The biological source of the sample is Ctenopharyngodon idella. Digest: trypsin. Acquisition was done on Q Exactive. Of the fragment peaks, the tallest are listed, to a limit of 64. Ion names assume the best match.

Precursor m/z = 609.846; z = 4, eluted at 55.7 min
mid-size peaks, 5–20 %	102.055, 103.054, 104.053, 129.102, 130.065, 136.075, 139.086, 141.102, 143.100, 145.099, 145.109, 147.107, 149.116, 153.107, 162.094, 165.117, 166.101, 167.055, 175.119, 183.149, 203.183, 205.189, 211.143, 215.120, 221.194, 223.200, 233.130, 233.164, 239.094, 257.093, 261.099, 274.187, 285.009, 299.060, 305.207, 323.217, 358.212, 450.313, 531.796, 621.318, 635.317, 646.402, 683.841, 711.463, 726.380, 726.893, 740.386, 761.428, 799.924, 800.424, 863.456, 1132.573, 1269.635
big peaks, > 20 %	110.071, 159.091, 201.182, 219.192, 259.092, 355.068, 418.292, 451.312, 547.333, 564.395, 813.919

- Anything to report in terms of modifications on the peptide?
  Yes. The peptide carries the following: an iTRAQ 8-plex tag on the N-terminus, deamidation on N4 and an iTRAQ 8-plex tag on K16.

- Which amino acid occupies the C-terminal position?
  Lysine (K)

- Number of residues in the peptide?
  A total of 16 residues.

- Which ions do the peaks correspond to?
  451.312  y1
564.395  y2
711.463  y3
418.292  b1
547.333  b2
646.402  b3
761.428  b4
1132.573  b8
1269.635  b9
635.317  b9++
683.841  b10++
740.386  b11++
813.919  b12++
863.456  b13++
274.187  y2-NH3++
800.424  b5-H2O
358.212  PLF internal
102.055  Imm-E
110.071  Imm-H

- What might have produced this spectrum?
  [iTRAQ8plex]-LEVN[Deamidated]GENAHPLFVFLK[iTRAQ8plex]
Certainty: high, 95%

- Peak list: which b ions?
  b1, b2, b3, b4, b8, b9, b10, b11, b12 and b13.

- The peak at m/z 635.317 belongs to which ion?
  The m/z 635.317 peak is b9++, meaning the first 9 residues (LEVNGENAH), charge 2+.